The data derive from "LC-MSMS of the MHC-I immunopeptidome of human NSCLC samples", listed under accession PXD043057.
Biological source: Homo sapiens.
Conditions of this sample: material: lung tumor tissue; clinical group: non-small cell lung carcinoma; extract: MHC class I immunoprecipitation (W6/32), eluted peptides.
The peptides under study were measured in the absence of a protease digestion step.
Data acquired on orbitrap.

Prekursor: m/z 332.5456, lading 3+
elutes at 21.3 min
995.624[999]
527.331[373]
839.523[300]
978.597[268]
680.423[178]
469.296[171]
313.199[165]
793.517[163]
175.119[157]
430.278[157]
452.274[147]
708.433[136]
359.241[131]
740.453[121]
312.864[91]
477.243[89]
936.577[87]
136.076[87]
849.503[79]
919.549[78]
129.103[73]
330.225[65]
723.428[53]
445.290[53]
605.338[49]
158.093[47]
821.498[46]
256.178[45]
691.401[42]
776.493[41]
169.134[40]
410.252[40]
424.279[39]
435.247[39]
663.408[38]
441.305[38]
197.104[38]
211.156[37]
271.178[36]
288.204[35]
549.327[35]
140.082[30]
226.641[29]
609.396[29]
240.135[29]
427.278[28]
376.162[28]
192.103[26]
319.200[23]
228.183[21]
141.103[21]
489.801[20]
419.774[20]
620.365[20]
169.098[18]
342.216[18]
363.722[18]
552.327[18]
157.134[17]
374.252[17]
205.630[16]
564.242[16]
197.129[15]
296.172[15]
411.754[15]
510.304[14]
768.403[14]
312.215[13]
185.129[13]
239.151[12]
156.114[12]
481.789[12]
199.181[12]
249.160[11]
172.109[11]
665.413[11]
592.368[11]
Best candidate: RVGRPAALR (0.99)
Modified residues: none
Formula: C42H78N18O10
Monoisotopic mass: 994.6148 Da
Precursor error: +0.1 ppm
Matched intensity: 63%
Bond coverage: 8 of 8
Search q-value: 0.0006
Protein match: Receptor activity-modifying protein 2 (RAMP2, O60895)
Protein's organism: Homo sapiens
Neutral mass: 994.615 Da
Residues the ladder does not order: none
Peak identities: 141.103: internal PA-CO, 157.134: internal AL-CO, 158.093: y1-NH3, 169.098: internal PA, 175.119: y1, 185.129: internal AL, 226.641: b4-NH3^2, 228.183: a2, 239.151: b2-NH3, 240.135: internal PAA, 256.178: b2, 271.178: y2-NH3, 288.204: y2, 296.172: b3-NH3, 313.199: b3, 319.200: b6^2, 342.216: y6^2, 359.241: y3, 410.252: internal VGRP, 411.754: y8-NH3^2, 430.278: y4, 441.305: a4, 452.274: b4-NH3, 469.296: b4, 510.304: y5-NH3, 527.331: y5, 549.327: b5-NH3, 620.365: b6-NH3, 691.401: b7-NH3, 708.433: b7, 723.428: y7-NH3, 740.453: y7, 839.523: y8, 995.624: prec